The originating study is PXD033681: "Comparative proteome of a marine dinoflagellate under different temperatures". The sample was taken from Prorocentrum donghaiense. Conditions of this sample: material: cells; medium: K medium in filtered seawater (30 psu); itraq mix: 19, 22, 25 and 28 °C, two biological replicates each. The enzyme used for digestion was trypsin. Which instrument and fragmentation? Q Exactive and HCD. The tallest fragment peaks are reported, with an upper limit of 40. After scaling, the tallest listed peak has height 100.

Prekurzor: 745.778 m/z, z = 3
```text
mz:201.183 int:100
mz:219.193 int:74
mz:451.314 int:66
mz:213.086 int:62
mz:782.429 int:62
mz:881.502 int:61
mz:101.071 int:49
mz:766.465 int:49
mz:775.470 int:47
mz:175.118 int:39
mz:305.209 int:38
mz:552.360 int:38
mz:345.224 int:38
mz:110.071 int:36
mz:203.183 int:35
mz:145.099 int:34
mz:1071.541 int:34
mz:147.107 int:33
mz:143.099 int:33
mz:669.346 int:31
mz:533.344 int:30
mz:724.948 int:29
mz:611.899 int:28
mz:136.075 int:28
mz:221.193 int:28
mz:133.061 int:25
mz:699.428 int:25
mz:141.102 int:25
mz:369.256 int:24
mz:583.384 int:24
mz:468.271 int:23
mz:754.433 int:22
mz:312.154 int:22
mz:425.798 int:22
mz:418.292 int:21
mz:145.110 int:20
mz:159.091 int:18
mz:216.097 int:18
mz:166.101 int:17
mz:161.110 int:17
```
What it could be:
1) [+304.2054]-K[+304.2054]LTLTGPETIQQAIN 0.99
Modifications: an iTRAQ 8-plex tag on the N-terminus and an iTRAQ 8-plex tag on K1; Elemental formula: C85[13C]14H171N25[15N]2O30; Intensity explained: 26%; From protein: Proteasome subunit alpha type (PCOR1329_LOCUS82434, A0ABN9Y4F4); Position in protein: 151-165; Neutral mass: 2234.312 Da; Order taken from the database: T3-T5, P7-E8, I10-I14
Assigned peaks: 101.071: immonium Q | 133.061: y1 | 305.209: cleaved tag | 369.256: b1++ | 425.798: b2++ | 583.384: b5++ | 611.899: b6++ | 669.346: y6-NH3 | 724.948: b8++ | 766.465: b9-H2O++ | 775.470: b9++